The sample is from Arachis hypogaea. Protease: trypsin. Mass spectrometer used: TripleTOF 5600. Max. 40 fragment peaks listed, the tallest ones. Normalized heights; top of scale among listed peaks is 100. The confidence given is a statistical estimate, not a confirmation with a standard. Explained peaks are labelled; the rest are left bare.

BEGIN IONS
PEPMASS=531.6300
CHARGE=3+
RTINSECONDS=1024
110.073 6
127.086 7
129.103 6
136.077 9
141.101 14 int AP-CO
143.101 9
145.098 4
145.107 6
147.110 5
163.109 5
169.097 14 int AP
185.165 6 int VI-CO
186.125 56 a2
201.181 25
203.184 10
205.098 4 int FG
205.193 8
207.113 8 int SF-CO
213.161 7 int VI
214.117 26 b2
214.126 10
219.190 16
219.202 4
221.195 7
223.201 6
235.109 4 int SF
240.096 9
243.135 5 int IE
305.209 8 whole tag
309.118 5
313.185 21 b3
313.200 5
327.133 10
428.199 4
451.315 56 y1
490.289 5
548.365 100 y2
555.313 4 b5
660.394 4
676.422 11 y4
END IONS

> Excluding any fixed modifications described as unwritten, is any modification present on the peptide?
Yes. Modification list: an iTRAQ 8-plex tag on K12.

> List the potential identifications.
1. NVVIEQSFGAPK[+304.2054] (0.99)

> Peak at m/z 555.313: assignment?
That peak, m/z 555.313, is b5: the first 5 residues (NVVIE), charge 1+.

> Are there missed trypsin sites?
It has none.